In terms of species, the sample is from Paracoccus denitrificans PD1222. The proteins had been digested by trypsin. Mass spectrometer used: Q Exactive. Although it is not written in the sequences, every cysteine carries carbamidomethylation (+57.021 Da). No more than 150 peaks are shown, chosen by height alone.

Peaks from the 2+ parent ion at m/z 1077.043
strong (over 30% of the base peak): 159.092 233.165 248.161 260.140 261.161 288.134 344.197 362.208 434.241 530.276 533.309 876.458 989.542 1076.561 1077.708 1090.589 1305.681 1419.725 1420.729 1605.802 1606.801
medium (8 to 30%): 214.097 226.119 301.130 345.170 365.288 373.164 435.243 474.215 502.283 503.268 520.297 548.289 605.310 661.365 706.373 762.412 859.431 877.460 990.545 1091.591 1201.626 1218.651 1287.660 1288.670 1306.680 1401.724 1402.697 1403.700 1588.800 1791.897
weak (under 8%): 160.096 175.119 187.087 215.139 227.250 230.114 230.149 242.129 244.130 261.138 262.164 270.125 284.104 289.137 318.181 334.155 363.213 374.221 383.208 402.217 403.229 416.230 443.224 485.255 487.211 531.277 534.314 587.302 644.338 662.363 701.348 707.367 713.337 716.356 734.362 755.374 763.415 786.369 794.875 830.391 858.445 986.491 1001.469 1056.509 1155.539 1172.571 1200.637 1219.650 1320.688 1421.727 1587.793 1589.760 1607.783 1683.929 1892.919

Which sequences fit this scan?
FLTWWNSQTLNTQVWTK
Est. probability: 99%
Alternative assignments: -

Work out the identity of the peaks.
mz,ion
248.161,y2
434.241,y3
533.309,y4
661.365,y5
762.412,y6
876.458,y7
989.542,y8
1090.589,y9
1218.651,y10
1305.681,y11
1419.725,y12
1605.802,y13
1791.897,y14
1892.919,y15
261.161,b2
362.208,b3
548.289,b4
734.362,b5
230.149,y2-18
416.230,y3-18
644.338,y5-17
858.445,y7-18
859.431,y7-17
1200.637,y10-18
1201.626,y10-17
1287.660,y11-18
1401.724,y12-18
1402.697,y12-17
1587.793,y13-18
344.197,b3-18
530.276,b4-18
716.356,b5-18
830.391,b6-18
233.165,a2
706.373,a5
215.139,internal LT
230.114,internal QT
260.140,internal TW-28
270.125,internal TW-18
288.134,internal TW
301.130,internal WN
345.170,internal WW-28
373.164,internal WW
443.224,internal NTQV
474.215,internal TWW
487.211,internal WWN
587.302,internal LTWW
159.092,Imm-W
160.096,Imm-W iso1
262.164,b2 iso1
289.137,internal TW iso1
363.213,b3 iso1
435.243,y3 iso1
531.277,b4-18 iso1
534.314,y4 iso1
662.363,y5 iso1
763.415,y6 iso1
877.460,y7 iso1
990.545,y8 iso1
1091.591,y9 iso1
1219.650,y10 iso1
1288.670,y11-18 iso1
1306.680,y11 iso1
1403.700,y12-17 iso1
1420.729,y12 iso1
1421.727,y12 iso2
1606.801,y13 iso1

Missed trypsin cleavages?
No, none.